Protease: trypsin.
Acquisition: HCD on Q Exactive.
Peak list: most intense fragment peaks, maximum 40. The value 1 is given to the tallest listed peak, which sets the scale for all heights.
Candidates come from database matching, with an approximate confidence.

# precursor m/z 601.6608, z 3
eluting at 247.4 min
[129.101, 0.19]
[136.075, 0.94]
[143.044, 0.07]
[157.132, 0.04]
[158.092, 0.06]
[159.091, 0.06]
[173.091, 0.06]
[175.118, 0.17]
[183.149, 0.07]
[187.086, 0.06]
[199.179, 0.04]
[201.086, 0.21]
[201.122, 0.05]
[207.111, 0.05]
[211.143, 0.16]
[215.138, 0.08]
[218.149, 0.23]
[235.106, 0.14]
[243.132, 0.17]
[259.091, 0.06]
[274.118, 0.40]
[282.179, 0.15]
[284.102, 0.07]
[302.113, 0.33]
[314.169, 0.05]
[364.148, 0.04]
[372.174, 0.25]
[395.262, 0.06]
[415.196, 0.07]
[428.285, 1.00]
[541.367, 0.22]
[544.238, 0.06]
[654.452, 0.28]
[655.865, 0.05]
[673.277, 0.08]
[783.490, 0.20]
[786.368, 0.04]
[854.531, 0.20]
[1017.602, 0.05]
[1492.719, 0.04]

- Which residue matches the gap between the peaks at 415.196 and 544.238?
  Here the gap is 129.042, a match for glutamate (E) with its residue mass of 129.043.

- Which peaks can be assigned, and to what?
  218.149 y2+ +AK | 428.285 y4+ +PL | 541.367 y5+ +L | 654.452 y6+ +I | 783.490 y7+ +E | 854.531 y8+ +A | 1017.602 y9+ +Y | 302.113 b2+ +DW | 415.196 b3+ +I | 544.238 b4+ +E | 673.277 b5+ +E | 786.368 b6+ +L | 129.101 y1-H2O+ | 201.122 y2-NH3+ | 284.102 b2-H2O+ | 274.118 a2+ | 173.091 int(AE-CO) | 183.149 int(LP-CO) | 201.086 int(AE) | 207.111 int(YA-CO) | 211.143 int(LP) | 215.138 int(IE-CO) | 235.106 int(YA) | 243.132 int(IE) | 259.091 int(EE) | 282.179 int(PLA) | 314.169 int(AEI) | 364.148 int(YAE) | 372.174 int(IEE) | 395.262 int(LPLA) | 136.075 immonium Y | 159.091 immonium W

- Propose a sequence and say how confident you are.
  * DWIEELYAEILPLAK, highly likely